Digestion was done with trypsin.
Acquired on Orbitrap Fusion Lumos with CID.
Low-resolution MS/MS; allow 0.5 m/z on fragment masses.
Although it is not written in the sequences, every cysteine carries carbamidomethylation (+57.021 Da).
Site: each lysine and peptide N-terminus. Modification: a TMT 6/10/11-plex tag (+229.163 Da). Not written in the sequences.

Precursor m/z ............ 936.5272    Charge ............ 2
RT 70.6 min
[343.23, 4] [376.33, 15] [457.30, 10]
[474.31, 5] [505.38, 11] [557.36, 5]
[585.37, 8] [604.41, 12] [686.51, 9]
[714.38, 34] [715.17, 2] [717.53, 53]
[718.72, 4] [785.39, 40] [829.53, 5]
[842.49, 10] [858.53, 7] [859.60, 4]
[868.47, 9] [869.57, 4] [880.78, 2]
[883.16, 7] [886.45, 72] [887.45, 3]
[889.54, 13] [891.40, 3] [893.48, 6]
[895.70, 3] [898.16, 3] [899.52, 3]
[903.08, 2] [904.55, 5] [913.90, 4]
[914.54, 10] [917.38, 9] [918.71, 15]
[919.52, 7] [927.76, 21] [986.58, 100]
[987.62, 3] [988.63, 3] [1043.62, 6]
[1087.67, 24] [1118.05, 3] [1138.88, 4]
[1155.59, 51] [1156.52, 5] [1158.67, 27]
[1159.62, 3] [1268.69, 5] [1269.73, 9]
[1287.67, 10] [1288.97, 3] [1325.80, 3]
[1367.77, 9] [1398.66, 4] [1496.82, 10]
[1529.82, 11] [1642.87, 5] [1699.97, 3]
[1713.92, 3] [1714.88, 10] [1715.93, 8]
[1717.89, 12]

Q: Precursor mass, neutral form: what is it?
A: 1871.040 Da. Working: subtract the proton mass 1.00728 from the m/z, then multiply by 2.

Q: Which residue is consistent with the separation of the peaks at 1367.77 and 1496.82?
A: With a residue mass of 129.04, glutamate (E) matches the gap of 129.05.

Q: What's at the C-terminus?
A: That is lysine (K).

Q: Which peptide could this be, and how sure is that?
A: {"INQEATPGDIVEK": "99%"}

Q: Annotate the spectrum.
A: 376.33 = y1; 505.38 = y2; 604.41 = y3; 717.53 = y4; 889.54 = y6; 986.58 = y7; 1087.67 = y8; 1158.67 = y9; 1287.67 = y10; 1529.82 = y12; 343.23 = b1; 457.30 = b2; 585.37 = b3; 714.38 = b4; 785.39 = b5; 886.45 = b6; 1155.59 = b9; 1268.69 = b10; 1367.77 = b11; 1496.82 = b12; 1269.73 = y10-H2O; 1398.66 = y11-NH3; 868.47 = b6-H2O; 557.36 = a3; 686.51 = a4; 858.53 = a6; 927.76 = precursor-H2O^2; 718.72 = y4 isotope; 887.45 = b6 isotope; 987.62 = y7 isotope; 1156.52 = b9 isotope; 1159.62 = y9 isotope

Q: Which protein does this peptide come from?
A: C-myc promoter-binding protein (DENND4A, Q7Z401), residues 1047 to 1059.

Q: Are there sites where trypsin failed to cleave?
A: The peptide contains none.

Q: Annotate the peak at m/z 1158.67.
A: m/z 1158.67 is due to y9, that is, the last 9 residues (ATPGDIVEK), charge 1+.

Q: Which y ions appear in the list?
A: y1, y2, y3, y4, y6, y7, y8, y9, y10 and y12.